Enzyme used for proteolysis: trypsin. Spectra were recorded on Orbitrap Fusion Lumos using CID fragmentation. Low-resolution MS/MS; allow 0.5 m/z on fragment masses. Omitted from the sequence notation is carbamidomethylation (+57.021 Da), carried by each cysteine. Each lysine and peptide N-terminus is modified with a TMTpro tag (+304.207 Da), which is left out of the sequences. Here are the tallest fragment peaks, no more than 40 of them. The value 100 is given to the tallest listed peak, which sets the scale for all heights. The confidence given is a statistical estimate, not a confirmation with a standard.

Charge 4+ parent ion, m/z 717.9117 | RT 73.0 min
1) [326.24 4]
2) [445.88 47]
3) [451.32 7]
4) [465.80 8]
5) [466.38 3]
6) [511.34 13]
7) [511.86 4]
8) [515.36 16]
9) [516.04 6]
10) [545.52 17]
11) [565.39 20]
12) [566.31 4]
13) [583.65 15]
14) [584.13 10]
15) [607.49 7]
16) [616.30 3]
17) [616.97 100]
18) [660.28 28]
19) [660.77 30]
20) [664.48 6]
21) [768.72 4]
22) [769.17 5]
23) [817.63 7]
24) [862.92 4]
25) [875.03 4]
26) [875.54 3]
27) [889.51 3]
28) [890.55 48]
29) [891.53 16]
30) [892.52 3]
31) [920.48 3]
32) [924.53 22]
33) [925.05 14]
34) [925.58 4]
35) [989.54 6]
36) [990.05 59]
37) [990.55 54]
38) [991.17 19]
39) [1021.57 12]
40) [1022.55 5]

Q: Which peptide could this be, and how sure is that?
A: SNTPILVDGKDVMPEVNK (confident, 99%)

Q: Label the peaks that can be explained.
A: 451.32 y1; 565.39 y2; 664.48 y3; 890.55 y5; 445.88 y5^2; 1021.57 y6; 511.34 y6^2; 862.92 y10^2; 920.48 y11^2; 607.49 b3; 515.36 b7^2; 875.03 b11^2; 924.53 b12^2; 990.05 b13^2; 566.31 y2 isotope; 891.53 y5 isotope; 1022.55 y6 isotope

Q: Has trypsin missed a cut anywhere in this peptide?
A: 1; cleavage was missed after K10.

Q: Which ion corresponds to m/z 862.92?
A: That peak, m/z 862.92, is y10^2: the last 10 residues (GKDVMPEVNK), charge 2+.

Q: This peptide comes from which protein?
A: Glucose-6-phosphate isomerase (GPI, P06744), residues 107 to 124.